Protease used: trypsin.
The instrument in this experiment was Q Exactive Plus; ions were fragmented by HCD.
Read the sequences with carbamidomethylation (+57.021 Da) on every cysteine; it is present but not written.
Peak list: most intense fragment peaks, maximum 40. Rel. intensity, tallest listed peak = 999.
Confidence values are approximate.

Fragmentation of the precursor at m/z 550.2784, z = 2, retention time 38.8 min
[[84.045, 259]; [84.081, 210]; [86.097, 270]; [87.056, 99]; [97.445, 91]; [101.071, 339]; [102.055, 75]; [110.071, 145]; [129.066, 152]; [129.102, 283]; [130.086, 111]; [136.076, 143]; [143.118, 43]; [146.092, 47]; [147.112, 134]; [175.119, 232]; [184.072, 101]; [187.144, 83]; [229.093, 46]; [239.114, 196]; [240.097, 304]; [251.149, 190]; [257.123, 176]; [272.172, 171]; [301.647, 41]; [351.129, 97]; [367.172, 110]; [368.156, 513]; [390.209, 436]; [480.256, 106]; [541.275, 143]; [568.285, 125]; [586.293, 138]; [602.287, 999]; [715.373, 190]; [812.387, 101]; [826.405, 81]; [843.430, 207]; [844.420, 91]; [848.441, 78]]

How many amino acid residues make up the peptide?
10 residues.

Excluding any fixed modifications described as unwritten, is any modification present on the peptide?
Modifications to report: none.

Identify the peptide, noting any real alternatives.
QQQLPDGTGR (prob. 99%)

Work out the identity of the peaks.
84.045 Imm-Q-NH3
86.097 Imm-L/I
101.071 a1
175.119 y1
239.114 b2-H2O
240.097 b2-NH3
257.123 b2
301.647 y6++
367.172 b3-H2O
368.156 b3-NH3
390.209 y4
480.256 b4-H2O
541.275 precursor-H2O++
602.287 y6
715.373 y7
826.405 y8-NH3
843.430 y8

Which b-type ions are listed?
b2.

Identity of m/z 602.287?
The peak at m/z 602.287 comes from y6, that is, the last 6 residues (PDGTGR), charge 1+.

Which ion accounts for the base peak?
m/z 602.287 corresponds to y6, i.e. the last 6 residues (PDGTGR), charge 1+.

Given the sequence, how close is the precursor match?
The calculated m/z equals 550.2782; accordingly, the error equals +0.4 ppm.